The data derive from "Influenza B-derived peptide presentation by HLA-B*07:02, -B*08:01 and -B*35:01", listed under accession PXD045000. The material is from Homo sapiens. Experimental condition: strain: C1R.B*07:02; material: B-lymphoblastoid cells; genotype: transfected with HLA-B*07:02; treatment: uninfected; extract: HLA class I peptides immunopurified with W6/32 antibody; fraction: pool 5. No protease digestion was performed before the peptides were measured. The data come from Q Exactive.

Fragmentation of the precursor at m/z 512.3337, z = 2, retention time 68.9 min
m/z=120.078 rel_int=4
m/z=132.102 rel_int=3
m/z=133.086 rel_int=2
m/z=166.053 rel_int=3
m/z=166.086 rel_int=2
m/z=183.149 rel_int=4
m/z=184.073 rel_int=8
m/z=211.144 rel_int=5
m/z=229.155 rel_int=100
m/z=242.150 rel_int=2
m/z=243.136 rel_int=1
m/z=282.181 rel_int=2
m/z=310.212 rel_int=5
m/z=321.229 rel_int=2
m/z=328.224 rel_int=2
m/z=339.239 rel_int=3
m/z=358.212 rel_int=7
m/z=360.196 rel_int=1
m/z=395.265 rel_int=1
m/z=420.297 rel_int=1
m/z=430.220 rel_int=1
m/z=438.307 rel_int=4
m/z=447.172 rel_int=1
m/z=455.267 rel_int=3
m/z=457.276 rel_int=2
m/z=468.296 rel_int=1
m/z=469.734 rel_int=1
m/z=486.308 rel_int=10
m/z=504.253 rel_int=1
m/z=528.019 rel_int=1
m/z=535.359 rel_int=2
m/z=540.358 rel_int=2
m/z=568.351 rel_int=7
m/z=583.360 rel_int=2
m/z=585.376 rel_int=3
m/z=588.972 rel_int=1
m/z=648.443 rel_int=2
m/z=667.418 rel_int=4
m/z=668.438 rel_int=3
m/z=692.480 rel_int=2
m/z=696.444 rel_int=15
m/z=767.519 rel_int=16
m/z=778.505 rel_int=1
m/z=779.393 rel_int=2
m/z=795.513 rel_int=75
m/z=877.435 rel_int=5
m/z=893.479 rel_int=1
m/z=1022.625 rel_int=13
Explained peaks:
132.102  y1+
229.155  y2+
328.224  y3+
339.239  b3+
486.308  b4+
583.360  b5+
696.444  b6+
795.513  b7+
211.144  y2-H2O+
310.212  y3-H2O+
321.229  b3-H2O+
468.296  b4-H2O+
767.519  a7+
358.212  int. PLF
455.267  int. PLFP
568.351  int. PLFPL
667.418  int. PLFPLV
Ranked matches:
1. KPLFPLVPL (99%)
Mods: none | Calculated mass: 1022.6528 Da | Mass error: +0.0 ppm | Bond coverage: 6 of 8 | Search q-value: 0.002 | Precursor neutral mass: 1022.653 Da | Order taken from the database: K1-L3